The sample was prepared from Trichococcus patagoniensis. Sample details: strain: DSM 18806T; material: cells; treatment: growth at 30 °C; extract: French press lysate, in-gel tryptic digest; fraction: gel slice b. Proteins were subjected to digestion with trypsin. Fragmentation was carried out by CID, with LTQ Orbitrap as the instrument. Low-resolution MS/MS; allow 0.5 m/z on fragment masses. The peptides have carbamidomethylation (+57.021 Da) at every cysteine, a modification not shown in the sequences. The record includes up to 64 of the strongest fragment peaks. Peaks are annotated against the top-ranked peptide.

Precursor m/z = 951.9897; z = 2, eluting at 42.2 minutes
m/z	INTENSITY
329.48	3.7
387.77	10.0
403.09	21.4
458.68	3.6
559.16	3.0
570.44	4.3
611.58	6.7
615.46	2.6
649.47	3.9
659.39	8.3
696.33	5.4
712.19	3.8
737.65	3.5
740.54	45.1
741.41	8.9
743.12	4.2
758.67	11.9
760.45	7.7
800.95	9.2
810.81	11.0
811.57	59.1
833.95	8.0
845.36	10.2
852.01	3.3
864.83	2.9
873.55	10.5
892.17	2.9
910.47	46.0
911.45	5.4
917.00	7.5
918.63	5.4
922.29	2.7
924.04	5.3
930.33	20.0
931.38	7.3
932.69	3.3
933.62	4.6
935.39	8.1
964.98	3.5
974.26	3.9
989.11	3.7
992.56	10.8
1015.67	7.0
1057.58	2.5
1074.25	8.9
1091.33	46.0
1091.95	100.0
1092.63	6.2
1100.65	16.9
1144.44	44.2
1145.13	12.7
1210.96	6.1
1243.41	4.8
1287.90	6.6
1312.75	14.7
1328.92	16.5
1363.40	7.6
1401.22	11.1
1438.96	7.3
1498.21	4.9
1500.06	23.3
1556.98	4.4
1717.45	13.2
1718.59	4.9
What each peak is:
403.09: y4
615.46: y6
811.57: y8
910.47: y9
1057.58: y10
1144.44: y11
758.67: y15++
387.77: b3
1092.63: b10
696.33: y7-H2O
1312.75: y13-H2O
1074.25: b10-H2O
911.45: y9 13C
First choice: (ac)-SEEANSVSFVPVIVGGNR (prob. 99%)
Chemical formula: C82H131N23O29
Theoretical neutral mass: 1901.9483 Da
Error: +8.7 ppm
From protein: D-aspartate ligase (C8U37_101106, A0A2T5IR18)
Residues: 2-19